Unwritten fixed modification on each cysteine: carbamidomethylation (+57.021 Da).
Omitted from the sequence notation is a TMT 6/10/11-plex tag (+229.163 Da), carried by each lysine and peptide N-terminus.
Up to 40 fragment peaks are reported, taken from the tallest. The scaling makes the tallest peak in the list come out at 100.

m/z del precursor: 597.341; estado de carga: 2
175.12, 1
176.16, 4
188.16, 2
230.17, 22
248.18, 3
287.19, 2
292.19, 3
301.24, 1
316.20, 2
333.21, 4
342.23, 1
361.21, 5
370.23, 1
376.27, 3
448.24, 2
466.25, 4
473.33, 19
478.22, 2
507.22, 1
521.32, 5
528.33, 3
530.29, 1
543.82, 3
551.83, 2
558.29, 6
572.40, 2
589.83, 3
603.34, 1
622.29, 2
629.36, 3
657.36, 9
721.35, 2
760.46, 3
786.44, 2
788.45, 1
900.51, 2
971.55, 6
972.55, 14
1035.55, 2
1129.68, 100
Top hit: GM(ox)GMVPK
Confidence in the match: high, 85%
Alternative assignments: GMGM(ox)VPK [very low, 5%]
The doubt is over which residue is modified.
Molecular formula: C46[13C]8H94N10[15N]2O13S2
Theoretical neutral mass: 1192.6714 Da
Explained intensity: 28%
Cleavages seen: 5 of 6
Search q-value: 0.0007
Source protein: Coronin (NEMVEDRAFT_v1g157985, A7RFP3)
Precursor neutral mass: 1192.667 Da
Order not shown by the fragments: G3-M4
Peak labels, assuming the first:
175.12, 1 [n/a]
176.16, 4 [n/a]
188.16, 2 [n/a]
230.17, 22 [intact tag]
248.18, 3 [n/a]
287.19, 2 [b1]
292.19, 3 [n/a]
301.24, 1 [n/a]
316.20, 2 [n/a]
333.21, 4 [n/a]
342.23, 1 [n/a]
361.21, 5 [n/a]
370.23, 1 [b2-CH4SO]
376.27, 3 [y1]
448.24, 2 [n/a]
466.25, 4 [n/a]
473.33, 19 [y2]
478.22, 2 [n/a]
507.22, 1 [n/a]
521.32, 5 [n/a]
528.33, 3 [n/a]
530.29, 1 [n/a]
543.82, 3 [n/a]
551.83, 2 [n/a]
558.29, 6 [b4-CH4SO]
572.40, 2 [y3]
589.83, 3 [n/a]
603.34, 1 [n/a]
622.29, 2 [b4]
629.36, 3 [n/a]
657.36, 9 [b5-CH4SO]
721.35, 2 [b5]
760.46, 3 [y5]
786.44, 2 [n/a]
788.45, 1 [n/a]
900.51, 2 [n/a]
971.55, 6 [n/a]
972.55, 14 [n/a]
1035.55, 2 [n/a]
1129.68, 100 [n/a]

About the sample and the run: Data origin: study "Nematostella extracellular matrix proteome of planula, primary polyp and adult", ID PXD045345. Species of origin: Nematostella vectensis. The sample: material: decellularized mesoglea (extracellular matrix). Peptides were produced with trypsin as the protease. Which instrument? Q Exactive.